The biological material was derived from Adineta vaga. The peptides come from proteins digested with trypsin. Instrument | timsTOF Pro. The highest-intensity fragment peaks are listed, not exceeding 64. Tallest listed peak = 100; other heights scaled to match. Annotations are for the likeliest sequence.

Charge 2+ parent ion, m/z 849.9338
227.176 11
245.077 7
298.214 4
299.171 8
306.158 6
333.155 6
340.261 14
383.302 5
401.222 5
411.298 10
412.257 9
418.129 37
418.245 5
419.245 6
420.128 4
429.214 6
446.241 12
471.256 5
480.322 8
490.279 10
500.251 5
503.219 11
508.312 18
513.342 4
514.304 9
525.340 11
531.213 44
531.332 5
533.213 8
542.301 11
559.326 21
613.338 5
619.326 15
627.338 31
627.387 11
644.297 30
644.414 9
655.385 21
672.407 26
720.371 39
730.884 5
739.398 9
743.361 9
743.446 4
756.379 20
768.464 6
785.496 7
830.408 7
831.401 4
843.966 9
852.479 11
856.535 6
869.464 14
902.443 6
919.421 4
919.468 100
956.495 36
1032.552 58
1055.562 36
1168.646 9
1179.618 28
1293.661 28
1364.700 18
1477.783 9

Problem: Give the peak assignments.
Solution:
627.338  y5
756.379  y6
869.464  y7
956.495  y8
1055.562  y9
1168.646  y10
418.129  b3
531.213  b4
644.297  b5
743.361  b6
503.219  a4

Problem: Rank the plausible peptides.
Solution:
* [+42.0106]-MEDIIVSLEPAFHR - secure, 99%